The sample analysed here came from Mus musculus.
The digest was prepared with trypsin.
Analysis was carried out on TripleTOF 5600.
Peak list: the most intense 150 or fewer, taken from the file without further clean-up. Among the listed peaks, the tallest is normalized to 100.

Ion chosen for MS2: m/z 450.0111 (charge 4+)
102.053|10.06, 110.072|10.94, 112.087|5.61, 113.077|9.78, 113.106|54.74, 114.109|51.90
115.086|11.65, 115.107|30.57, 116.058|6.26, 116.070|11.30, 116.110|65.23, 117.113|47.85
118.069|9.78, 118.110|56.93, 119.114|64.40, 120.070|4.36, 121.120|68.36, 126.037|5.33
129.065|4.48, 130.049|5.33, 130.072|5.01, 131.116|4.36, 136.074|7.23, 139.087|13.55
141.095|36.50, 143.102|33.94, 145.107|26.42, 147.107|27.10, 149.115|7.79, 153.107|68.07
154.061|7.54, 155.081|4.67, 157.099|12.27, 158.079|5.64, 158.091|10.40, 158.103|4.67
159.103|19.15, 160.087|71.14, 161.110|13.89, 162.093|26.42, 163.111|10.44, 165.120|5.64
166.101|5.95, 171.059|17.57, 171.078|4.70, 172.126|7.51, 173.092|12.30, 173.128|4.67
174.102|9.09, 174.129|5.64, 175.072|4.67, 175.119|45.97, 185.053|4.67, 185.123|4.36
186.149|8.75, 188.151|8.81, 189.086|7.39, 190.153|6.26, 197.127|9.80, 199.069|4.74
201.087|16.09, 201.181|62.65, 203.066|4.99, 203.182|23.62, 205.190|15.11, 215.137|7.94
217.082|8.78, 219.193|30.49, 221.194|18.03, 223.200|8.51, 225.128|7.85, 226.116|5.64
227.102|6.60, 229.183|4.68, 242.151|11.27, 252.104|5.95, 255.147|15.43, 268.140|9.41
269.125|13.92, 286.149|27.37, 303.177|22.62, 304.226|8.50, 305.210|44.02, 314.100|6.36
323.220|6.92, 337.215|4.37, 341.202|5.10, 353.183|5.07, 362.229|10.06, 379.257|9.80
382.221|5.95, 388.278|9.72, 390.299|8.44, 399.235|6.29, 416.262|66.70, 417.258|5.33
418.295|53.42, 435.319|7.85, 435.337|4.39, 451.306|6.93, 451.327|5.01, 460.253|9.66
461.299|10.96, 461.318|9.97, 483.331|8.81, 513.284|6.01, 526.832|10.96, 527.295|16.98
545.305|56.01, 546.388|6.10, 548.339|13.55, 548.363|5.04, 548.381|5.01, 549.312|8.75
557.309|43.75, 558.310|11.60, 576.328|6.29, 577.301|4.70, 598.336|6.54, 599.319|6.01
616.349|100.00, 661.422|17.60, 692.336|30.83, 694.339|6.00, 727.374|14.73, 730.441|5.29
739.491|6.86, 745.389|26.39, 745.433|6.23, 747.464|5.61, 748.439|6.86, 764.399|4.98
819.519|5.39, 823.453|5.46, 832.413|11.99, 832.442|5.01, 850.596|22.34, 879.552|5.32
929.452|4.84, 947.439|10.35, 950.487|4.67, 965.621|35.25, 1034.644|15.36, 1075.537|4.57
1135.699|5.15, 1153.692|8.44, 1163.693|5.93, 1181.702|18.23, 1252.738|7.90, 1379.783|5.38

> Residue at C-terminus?
Arginine, written R.

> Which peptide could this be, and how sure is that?
[iTRAQ8plex]-LK[iTRAQ8plex]DSEAELQR (99%)

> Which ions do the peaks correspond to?
175.119 y1; 303.177 y2; 416.262 y3; 545.305 y4; 616.349 y5; 745.389 y6; 832.413 y7; 947.439 y8; 418.295 b1; 850.596 b2; 965.621 b3; 526.832 b4(2+); 1181.702 b5; 1252.738 b6; 158.091 y1-17; 286.149 y2-17; 399.235 y3-17; 527.295 y4-18; 598.336 y5-18; 599.319 y5-17; 727.374 y6-18; 1034.644 b4-18; 1163.693 b5-18; 390.299 a1; 112.087 R-17 immonium; 305.210 whole tag; 113.106 reporter ion; 114.109 reporter ion; 115.107 reporter ion; 116.110 reporter ion; 117.113 reporter ion; 118.110 reporter ion; 119.114 reporter ion; 121.120 reporter ion

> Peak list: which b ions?
b1, b2, b3, b4, b5 and b6.

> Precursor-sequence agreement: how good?
The calculated value is m/z 450.0136, and the resulting error is -5.6 ppm.